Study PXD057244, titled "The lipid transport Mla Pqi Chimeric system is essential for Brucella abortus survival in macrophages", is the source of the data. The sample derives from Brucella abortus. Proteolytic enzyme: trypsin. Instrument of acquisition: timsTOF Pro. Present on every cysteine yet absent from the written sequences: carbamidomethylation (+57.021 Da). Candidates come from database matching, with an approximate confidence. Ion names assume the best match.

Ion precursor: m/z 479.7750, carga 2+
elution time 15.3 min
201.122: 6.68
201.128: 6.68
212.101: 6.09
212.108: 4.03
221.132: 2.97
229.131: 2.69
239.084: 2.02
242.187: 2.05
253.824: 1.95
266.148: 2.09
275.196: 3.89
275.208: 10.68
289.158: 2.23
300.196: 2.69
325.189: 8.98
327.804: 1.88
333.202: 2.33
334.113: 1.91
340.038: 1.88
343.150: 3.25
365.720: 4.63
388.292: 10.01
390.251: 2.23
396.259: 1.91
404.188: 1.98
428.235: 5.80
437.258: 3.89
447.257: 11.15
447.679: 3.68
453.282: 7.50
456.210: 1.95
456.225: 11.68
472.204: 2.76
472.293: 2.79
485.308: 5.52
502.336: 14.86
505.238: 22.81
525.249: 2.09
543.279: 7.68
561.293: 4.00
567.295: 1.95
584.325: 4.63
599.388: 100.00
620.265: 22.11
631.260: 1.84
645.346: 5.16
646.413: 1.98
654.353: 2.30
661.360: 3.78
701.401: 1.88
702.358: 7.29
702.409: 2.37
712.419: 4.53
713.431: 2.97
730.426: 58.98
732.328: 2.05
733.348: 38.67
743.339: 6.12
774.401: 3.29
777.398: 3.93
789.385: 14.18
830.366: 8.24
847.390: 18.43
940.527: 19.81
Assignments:
- 599.388: y5
- 730.426: y6
- 502.336: y4
- 456.225: internal MPNI
- 275.208: y2
- 388.292: y3
- 325.189: internal PNI
- 453.282: internal PNIK
- 201.122: a2
- 485.308: y4-NH3
- 365.720: y6^2
- 300.196: y5^2
Rank 1: EVMPNIKK
Confidence: confident, 99%
Mods: none
Calculated mass: 957.5317 Da
Matched intensity: 45%
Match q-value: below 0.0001
Organism: Brucella abortus
Neutral mass: 957.535 Da
Another precursor seems to contribute: INIDTDNR/2 at m/z 480.74, with y3 404.188, y4 505.238, y5 620.265, y6 733.348, y7 847.390